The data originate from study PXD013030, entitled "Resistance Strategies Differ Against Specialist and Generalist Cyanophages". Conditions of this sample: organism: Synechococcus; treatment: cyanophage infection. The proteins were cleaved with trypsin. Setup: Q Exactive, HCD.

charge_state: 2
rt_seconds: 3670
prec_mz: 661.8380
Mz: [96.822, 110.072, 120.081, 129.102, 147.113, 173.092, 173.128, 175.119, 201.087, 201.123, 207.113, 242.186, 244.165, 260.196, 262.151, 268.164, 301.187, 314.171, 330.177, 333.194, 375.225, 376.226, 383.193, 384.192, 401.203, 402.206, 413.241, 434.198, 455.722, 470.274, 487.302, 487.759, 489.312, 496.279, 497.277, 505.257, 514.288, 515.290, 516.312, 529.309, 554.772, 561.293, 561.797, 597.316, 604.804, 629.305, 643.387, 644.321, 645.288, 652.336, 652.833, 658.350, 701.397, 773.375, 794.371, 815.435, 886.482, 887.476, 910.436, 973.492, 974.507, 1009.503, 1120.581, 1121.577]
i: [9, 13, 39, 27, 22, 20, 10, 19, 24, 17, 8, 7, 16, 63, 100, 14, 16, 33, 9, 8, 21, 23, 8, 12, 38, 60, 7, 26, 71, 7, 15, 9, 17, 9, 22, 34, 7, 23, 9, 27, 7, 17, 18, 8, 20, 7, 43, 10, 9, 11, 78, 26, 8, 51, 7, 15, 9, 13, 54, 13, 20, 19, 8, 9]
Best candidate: EAIVHDEPGVTR
Estimated confidence: high, 99%
Theoretical neutral mass: 1321.6626 Da; Matched intensity: 37%; Cleavages seen: 8 of 11; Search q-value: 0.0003
Fragment assignments: 110.072 = imm H | 173.092 = a2 | 175.119 = y1 | 201.087 = b2 | 314.171 = b3 | 383.193 = EPGV internal | 413.241 = b4 | 455.722 = y8++ | 505.257 = y9++ | 529.309 = y5 | 561.797 = y10++ | 597.316 = y11++ | 652.833 = p-H2O++ | 658.350 = y6 | 773.375 = y7 | 794.371 = b7 | 910.436 = y8 | 1009.503 = y9